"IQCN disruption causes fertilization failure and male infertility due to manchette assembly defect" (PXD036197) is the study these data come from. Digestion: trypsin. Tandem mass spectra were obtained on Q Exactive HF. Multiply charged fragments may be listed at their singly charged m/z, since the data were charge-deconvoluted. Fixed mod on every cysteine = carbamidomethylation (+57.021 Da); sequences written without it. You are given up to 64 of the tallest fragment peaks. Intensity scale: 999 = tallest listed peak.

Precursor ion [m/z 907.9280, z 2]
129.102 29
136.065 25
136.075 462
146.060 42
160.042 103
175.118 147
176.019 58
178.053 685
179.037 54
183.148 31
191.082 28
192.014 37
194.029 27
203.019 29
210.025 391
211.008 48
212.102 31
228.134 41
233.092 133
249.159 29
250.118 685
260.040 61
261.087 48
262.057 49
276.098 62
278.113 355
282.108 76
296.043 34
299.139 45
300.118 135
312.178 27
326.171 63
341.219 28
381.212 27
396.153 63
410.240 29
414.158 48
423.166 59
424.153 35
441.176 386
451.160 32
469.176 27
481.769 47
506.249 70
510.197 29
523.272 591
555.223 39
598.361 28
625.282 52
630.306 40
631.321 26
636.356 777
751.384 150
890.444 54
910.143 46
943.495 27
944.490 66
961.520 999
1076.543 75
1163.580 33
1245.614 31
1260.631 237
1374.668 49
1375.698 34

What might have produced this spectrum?
NYYNPSDPIDIPNHR
Estimated probability: 99%

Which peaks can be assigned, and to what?
y8 961.520; y5 636.356; a2 250.118; y4 523.272; immonium Y 136.075; b3 441.176; b2 278.113; y11 1260.631; y6 751.384; y1 175.118; int PSD 300.118; int PSD-H2O 282.108; y9 1076.543; y4-NH3 506.249; y8-NH3 944.490; int DPI 326.171; b3-H2O 423.166; int PSDPID 625.282; y12 1374.668; b2-NH3 261.087; int NPSD 414.158; b4 555.223; b3-NH3 424.153; y10 1163.580; int NP 212.102; y2 312.178

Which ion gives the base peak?
The ion at m/z 961.520 is y8, corresponding to the last 8 residues (PIDIPNHR), charge 1+.

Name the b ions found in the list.
b2, b3 and b4.

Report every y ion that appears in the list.
y1, y2, y4, y5, y6, y8, y9, y10, y11 and y12.